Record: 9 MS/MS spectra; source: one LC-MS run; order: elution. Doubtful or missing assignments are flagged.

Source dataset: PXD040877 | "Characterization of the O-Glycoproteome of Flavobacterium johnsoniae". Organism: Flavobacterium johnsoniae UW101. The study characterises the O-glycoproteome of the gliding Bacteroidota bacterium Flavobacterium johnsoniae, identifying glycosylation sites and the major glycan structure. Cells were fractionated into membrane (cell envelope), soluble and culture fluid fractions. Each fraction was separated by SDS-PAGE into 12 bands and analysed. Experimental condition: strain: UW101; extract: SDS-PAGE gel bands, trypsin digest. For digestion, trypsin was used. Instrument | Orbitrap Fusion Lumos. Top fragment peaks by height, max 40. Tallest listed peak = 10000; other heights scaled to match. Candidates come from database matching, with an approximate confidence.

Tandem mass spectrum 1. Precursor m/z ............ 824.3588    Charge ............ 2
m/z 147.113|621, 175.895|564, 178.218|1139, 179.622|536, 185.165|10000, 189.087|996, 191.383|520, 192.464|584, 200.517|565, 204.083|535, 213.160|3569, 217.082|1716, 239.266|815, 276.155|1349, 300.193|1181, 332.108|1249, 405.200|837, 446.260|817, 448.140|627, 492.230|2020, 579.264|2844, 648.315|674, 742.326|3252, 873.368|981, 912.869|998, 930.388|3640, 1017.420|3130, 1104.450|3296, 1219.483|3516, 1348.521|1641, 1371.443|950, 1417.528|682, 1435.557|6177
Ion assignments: y1 +K (147.113), y2 +E (276.155), y3 +E (405.200), y4 +S (492.230), y5 +S (579.264), y6 +Y (742.326), y7 +M (873.368), y8 +G (930.388), y9 +S (1017.420), y10 +S (1104.450), y11 +N[+0.9840] (1219.483), y12 +E (1348.521), y13 +S (1435.557), b2 +VI (213.160), b3 +S (300.193), a2 (185.165), internal-SE-CO (189.087), internal-SE (217.082), internal-SEN[+0.9840] (332.108)
Leading candidate: VISEN[+0.9840]SSGMYSSEEK (almost certain, 99%)
Protein match: VWFA domain-containing protein (Fjoh_2058, A5FI82)

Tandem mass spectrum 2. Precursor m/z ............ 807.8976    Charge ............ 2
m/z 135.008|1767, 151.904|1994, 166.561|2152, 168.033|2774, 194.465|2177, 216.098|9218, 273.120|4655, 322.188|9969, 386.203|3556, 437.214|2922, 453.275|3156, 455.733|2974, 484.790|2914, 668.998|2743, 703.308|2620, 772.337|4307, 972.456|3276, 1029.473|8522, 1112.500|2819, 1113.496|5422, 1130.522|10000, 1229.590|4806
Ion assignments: y6 (772.337), y8 +SI (972.456), y9 +G (1029.473), y10 +T (1130.522), y11 +V (1229.590), b2 +NT (216.098), b3 +G (273.120), b4 +L (386.203), y10-NH3 (1113.496)
Leading candidate: NTGLVTGSIYN[-17.0265]NNHK (less likely, 25%); else NTGLVTGSIYNN[-17.0265]NHK (less likely, 25%); else NTGLVTGSIYNNN[-17.0265]HK (less likely, 25%)
The site of the modification is ambiguous.

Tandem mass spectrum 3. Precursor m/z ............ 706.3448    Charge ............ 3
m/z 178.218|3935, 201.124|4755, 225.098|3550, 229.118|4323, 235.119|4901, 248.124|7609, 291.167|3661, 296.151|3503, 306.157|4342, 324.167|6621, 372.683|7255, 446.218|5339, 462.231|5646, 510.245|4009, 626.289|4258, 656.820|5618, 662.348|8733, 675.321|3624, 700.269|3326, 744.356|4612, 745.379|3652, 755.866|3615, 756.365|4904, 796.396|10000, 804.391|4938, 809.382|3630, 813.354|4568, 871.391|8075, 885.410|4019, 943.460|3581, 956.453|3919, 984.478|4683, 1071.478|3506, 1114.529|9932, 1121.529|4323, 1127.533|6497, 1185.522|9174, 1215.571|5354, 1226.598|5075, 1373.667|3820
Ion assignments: y3 +SGK (291.167), y7 (756.365), y8 +D (871.391), y9 +I (984.478), y10 +E[+14.0157] (1127.533), y11 +V (1226.598), y12 +F (1373.667), y13++ +H (755.866), y14++ +P (804.391), b3 +VSH (324.167), b4 +W (510.245), b6 +PH (744.356), b6++ (372.683), b7++ +F (446.218), b3-H2O (306.157)
Leading candidate: VSHWPHFVE[+14.0157]IDQAHESGK (highly likely, 90%)
Protein match: YD repeat protein (Fjoh_0606, A5FMC0)

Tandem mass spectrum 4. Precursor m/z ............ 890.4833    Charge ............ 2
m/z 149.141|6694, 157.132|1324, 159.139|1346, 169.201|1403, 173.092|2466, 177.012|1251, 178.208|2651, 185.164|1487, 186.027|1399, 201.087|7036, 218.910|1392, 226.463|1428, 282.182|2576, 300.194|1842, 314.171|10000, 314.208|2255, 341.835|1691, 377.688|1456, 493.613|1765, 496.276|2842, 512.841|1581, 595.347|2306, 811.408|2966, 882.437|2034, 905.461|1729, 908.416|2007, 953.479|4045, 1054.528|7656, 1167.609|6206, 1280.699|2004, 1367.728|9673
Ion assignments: y6 (811.408), y7 +A (882.437), y8 +A (953.479), y9 +T (1054.528), y10 +I (1167.609), y11 +L (1280.699), y12 +S (1367.728), b2 +AE (201.087), b3 +L (314.171), b6-H2O (595.347), a2 (173.092), internal-LVS-H2O (282.182), internal-LVS (300.194), internal-SLI (314.208)
Leading candidate: AELVSLITAAH[+57.0215]NENIK (more likely than not, 65%)

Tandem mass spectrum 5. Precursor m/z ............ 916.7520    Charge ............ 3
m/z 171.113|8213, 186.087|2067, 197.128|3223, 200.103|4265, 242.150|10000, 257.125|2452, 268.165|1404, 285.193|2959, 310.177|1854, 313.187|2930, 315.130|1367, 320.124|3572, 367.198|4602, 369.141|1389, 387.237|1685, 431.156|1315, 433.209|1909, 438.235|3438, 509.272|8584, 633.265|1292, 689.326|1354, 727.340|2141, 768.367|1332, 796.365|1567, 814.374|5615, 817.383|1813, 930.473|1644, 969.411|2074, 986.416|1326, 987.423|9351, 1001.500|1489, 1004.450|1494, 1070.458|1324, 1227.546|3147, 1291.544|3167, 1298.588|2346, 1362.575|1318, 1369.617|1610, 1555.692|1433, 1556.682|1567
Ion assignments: y2 +YK (310.177), y3 +G (367.198), y4 +A (438.235), y5 +A (509.272), b2 +LG (171.113), b3 +A (242.150), b4 +A (313.187), b9 (817.383), b10 +L (930.473), b11 +A (1001.500), y7-H2O (768.367), a4 (285.193), internal-GQ (186.087), internal-AQ (200.103), internal-AGQ (257.125), internal-QAD (315.130), internal-GDF (320.124), internal-GDFL (433.209)
Leading candidate: LGAAGQGDFLAQADAAGMMWSW[+3.9949]AAGYK (less likely, 25%); else LGAAGQGDFLAQADAAGMMW[+3.9949]SWAAGYK (less likely, 15%)
The site of the modification is ambiguous.

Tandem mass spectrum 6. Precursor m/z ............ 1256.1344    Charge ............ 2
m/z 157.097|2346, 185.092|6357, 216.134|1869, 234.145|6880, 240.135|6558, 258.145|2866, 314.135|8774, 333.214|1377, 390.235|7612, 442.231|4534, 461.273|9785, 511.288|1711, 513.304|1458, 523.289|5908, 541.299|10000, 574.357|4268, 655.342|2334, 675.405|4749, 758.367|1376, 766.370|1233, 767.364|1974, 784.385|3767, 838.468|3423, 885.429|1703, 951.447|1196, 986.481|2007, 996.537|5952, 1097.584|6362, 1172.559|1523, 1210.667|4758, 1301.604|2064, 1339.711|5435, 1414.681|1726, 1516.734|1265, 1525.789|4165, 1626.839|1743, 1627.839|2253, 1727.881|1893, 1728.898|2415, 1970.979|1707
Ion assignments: y2 +SK (234.145), y3 +V (333.214), y4 +G (390.235), y5 +A (461.273), y6 +I (574.357), y7 +T (675.405), y8 +Y (838.468), y10 +GT (996.537), y11 +T (1097.584), y12 +L (1210.667), y13 +E (1339.711), y14 +W (1525.789), y15 +T (1626.839), y16 +T (1727.881), y18 +NE (1970.979), b2 +[+26.0157]-SA (185.092), b3 +E (314.135), b4 +K (442.231), b5 +V (541.299), b6 +N (655.342), b7 +E (784.385), b8 +T (885.429), b9 +T (986.481), b10 +W (1172.559), b11 +E (1301.604), b12 +L (1414.681), b13++ +T (758.367), y2-H2O (216.134), b5-H2O (523.289), b7-H2O (766.370), b7-NH3 (767.364), a2 (157.097), a5 (513.304), internal-EK-H2O (240.135), internal-EK (258.145), y15 13C (1627.839), y16 13C (1728.898)
Leading candidate: [+26.0157]-SAEKVNETTWELTGTYTIAGVSK (highly likely, 90%)
Protein match: Lipid/polyisoprenoid-binding YceI-like domain-containing protein (Fjoh_1780, A5FJ04)

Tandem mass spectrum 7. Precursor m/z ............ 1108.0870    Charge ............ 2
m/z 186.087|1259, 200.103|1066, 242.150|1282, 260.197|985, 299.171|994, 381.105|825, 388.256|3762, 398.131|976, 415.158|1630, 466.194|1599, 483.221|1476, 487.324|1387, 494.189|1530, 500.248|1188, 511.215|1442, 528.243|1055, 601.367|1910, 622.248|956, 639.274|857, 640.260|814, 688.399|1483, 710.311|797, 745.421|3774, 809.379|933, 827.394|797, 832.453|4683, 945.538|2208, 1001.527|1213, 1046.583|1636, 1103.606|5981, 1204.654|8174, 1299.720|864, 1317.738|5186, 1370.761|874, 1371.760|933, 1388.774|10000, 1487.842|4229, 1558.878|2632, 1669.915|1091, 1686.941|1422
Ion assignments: y2 +LK (260.197), y4 +GA (388.256), y5 +V (487.324), y6 +N (601.367), y7 +S (688.399), y8 +G (745.421), y9 +S (832.453), y10 +L (945.538), y11 +T (1046.583), y12 +G (1103.606), y13 +T (1204.654), y14 +L (1317.738), y15 +A (1388.774), y16 +V (1487.842), y17 +A (1558.878), y18 +Q (1686.941), b2 +AN (186.087), b4 +ND (415.158), b5 +I (528.243), y14-H2O (1299.720), y15-H2O (1370.761), y15-NH3 (1371.760), y18-NH3 (1669.915), b4-NH3 (398.131), b5-NH3 (511.215), b6-NH3 (639.274), b7-NH3 (710.311), b8-NH3 (809.379), a5 (500.248), internal-QA (200.103), internal-IQ (242.150), internal-QAV (299.171)
Leading candidate: ANNDIQAVALTGTLSGSNVGALK at M+1 (about even, 60%); else ANNDIQ[+0.9840]AVALTGTLSGSNVGALK (less likely, 30%)
Deamidation and a 13C precursor both add about 1 Da.
Protein match: Conserved repeat domain protein (Fjoh_2687, A5FGF2)

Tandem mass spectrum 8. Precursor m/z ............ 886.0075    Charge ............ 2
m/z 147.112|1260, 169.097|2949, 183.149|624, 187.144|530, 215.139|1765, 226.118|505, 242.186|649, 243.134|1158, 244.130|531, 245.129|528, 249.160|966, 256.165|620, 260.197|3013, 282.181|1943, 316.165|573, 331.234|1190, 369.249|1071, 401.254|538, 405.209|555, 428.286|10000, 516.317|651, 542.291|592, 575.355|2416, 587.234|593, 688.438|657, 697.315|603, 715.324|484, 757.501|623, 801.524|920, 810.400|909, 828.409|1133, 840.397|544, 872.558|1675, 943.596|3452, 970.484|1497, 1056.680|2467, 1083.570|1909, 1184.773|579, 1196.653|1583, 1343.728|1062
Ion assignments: y1 +K (147.112), y2 +L (260.197), y3 +A (331.234), y4 +P (428.286), y5 +F (575.355), y6 +L (688.438), y7 +L (801.524), y8 +A (872.558), y9 +A (943.596), y10 +L (1056.680), y11 +K (1184.773), b2 +IE (243.134), b5 +N[+0.9840]ND (587.234), b6 +K (715.324), b7 +L (828.409), b9 +AA (970.484), b10 +L (1083.570), b10++ (542.291), b11 +L (1196.653), b12 +F (1343.728), y2-H2O (242.186), b6-H2O (697.315), b7-H2O (810.400), a2 (215.139), internal-PA (169.097), internal-DK (244.130), internal-FP (245.129), internal-LAA (256.165), internal-PAL (282.181), internal-FPA (316.165), internal-LAAL (369.249)
Leading candidate: IEN[+0.9840]NDKLAALLFPALK (about even, 55%); else IENN[+0.9840]DKLAALLFPALK (about even, 45%)
The site of the modification is ambiguous.
Protein match: Uncharacterized protein (Fjoh_3420, A5FEC9)

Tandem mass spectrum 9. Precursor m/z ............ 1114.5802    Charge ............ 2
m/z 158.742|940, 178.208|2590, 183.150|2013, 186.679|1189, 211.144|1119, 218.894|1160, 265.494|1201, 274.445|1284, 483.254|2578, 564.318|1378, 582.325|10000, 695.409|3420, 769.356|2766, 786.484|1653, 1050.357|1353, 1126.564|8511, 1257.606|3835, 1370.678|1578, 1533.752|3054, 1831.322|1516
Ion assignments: y7 (769.356), y10 +PIF (1126.564), y11 +M (1257.606), y12 +L (1370.678), y13 +Y (1533.752), b2 +[+26.0157]-AL (211.144), b5 +GTN (483.254), b6 +V (582.325), b7 +I (695.409), b6-H2O (564.318), a2 (183.150)
Leading candidate: [+26.0157]-ALGTNVIYLMPIFPHGTDSR (less likely, 35%)